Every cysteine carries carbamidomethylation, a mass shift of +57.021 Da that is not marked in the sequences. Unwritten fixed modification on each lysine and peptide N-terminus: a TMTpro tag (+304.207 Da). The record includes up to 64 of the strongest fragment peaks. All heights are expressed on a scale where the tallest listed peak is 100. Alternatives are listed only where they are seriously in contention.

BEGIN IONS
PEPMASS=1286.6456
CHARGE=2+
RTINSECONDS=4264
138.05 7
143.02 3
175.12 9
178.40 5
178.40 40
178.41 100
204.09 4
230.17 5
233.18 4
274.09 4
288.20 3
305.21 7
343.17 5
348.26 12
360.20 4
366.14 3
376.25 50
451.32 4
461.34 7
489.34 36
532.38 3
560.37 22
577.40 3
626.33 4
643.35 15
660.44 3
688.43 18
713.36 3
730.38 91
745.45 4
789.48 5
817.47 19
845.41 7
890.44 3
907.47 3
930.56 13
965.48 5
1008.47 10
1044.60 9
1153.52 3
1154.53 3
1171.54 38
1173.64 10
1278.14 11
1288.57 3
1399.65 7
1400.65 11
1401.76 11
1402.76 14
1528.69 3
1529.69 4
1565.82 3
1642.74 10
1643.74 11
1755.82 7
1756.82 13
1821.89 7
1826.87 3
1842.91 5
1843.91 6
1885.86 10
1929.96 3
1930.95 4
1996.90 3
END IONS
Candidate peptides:
1) AIAQELNELDYYDSPSVNAR (99%)
Modifications: only the fixed ones; Precursor error: -0.4 ppm; Intensity explained: 70%; Bond coverage: 15 of 19; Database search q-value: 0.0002; Source protein: Alpha-actinin-1 (ACTN1, P12814); Location: 456-475; Measured neutral mass: 2571.277 Da; Termini: one end was not made by the enzyme; Order not fixed by the main ion series: L9-D10, P15-V17, N18-A19
Peak annotations:
y7+ 730.38
b1+ 376.25
y10+ 1171.54
b2+ 489.34
b3+ 560.37
b5+ 817.47
b4+ 688.43
y6+ 643.35
b10+ isotope 1402.76
y15+ isotope 1756.82
b6+ 930.56
a1+ 348.26
b10+ 1401.76
y14+ isotope 1643.74
y12+ isotope 1400.65
parent-NH3++ 1278.14
b8+ 1173.64
y14+ 1642.74
y9+ 1008.47
b7+ 1044.60
y1+ 175.12
cleaved tag 305.21
y8+ 845.41
y15+ 1755.82
y12+ 1399.65
a2+ 461.34
b13+ isotope 1843.91
a5+ 789.48
y3-NH3+ 343.17
b13+ 1842.91
b14+ isotope 1930.95
y3+ 360.20
y6-NH3+ 626.33
y13+ isotope 1529.69
y7-NH3+ 713.36
y13+ 1528.69
a3+ 532.38
a4+ 660.44
y10-H2O+ isotope 1154.53
b14+ 1929.96
y10-H2O+ 1153.52

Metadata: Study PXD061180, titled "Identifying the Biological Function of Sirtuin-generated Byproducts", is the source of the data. The specimen is from Homo sapiens. Experimental condition: strain: HCT116; material: cell lysate; extract: soluble fraction after 48-58 °C heat gradient; multiplexed treatments: water control, O-acetyl-ADP-ribose, ADP-ribose, nicotinamide, NAD, AMP (1 mM each). Proteins were subjected to digestion with trypsin. Recorded with HCD fragmentation (instrument: Orbitrap Fusion Lumos).